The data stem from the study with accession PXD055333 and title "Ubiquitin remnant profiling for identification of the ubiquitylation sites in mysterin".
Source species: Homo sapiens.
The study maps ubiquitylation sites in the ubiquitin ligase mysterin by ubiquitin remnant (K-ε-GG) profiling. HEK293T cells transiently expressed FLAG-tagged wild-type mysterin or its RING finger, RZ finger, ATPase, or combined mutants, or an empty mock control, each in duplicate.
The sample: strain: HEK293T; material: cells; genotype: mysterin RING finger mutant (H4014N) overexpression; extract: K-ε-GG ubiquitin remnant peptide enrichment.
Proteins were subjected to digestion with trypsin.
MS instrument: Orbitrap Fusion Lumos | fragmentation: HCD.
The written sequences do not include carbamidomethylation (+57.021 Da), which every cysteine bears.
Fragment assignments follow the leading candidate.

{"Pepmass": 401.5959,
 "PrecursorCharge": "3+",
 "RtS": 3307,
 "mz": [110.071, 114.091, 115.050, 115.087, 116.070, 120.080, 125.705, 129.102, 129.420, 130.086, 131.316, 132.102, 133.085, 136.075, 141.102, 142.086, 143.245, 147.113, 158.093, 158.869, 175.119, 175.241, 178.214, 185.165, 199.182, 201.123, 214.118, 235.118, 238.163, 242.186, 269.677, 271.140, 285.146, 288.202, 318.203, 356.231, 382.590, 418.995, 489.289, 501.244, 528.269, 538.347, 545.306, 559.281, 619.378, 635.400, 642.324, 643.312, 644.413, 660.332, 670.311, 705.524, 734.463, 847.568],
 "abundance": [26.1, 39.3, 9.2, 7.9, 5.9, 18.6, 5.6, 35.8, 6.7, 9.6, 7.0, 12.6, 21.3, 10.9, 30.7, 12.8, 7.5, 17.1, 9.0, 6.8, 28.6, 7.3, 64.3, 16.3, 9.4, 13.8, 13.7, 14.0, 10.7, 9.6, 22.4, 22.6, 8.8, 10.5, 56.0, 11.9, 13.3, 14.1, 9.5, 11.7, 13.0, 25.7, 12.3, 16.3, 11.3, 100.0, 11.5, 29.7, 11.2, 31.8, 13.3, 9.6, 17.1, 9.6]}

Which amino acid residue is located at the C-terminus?
It is arginine (R).

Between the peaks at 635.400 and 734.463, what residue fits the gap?
The difference is 99.063, which corresponds to valine (V), residue mass 99.068.

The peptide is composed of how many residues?
Residue count: 9.

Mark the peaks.
175.119 y1
288.202 y2
538.347 y4
269.677 y4^2
635.400 y5
318.203 y5^2
734.463 y6
356.231 b2
158.093 y1-NH3
110.071 imm H

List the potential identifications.
* LK[+114.0429]IVPHLLR: 99%

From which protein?
Proteasome adapter and scaffold protein ECM29 (ECPAS, Q5VYK3), residues 335 to 343.